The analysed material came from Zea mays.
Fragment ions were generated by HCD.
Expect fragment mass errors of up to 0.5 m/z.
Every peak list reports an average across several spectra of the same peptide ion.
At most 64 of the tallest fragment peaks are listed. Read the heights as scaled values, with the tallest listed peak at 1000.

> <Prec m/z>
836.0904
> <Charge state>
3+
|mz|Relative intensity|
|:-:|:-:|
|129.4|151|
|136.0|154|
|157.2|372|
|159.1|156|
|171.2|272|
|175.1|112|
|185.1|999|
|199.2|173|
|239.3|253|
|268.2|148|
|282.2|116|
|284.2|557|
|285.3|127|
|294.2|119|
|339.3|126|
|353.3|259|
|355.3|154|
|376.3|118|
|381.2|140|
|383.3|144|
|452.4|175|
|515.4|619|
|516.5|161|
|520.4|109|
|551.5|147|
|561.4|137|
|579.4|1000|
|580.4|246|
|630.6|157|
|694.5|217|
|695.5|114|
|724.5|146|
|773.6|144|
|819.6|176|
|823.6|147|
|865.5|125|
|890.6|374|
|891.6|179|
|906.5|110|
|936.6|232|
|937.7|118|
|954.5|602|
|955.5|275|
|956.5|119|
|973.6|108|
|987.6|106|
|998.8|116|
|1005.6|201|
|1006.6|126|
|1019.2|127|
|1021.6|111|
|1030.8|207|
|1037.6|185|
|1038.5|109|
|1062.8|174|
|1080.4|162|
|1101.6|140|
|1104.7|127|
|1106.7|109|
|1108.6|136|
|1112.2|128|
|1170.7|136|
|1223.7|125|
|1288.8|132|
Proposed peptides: {"IAVVSVLDAHTLSVM[Oxidation]PYDPTSM[Oxidation]K": 0.99}
Cleavages seen: 11 of 22; Residues the ladder does not order: I1-A2, V6-H10, L12-V14, P16-D18, P19-T20, M22-K23
Ions assigned: 136.0 (immonium Y), 157.2 (a2), 185.1 (b2), 284.2 (b3), 294.2 (y2), 355.3 (a4), 381.2 (y3), 383.3 (b4), 452.4 (b5-H2O), 551.5 (y9²⁺ or b6-H2O), 579.4 (y5), 580.4 (y5 M+1), 694.5 (y6 or b14-H2O²⁺), 954.5 (y8), 955.5 (y8 M+1), 987.6 (b10-H2O), 1005.6 (b10), 1006.6 (b10 M+1), 1019.2 (y18²⁺), 1062.8 (y19²⁺), 1101.6 (y9), 1106.7 (b11), 1112.2 (y20²⁺), 1288.8 (b13-H2O)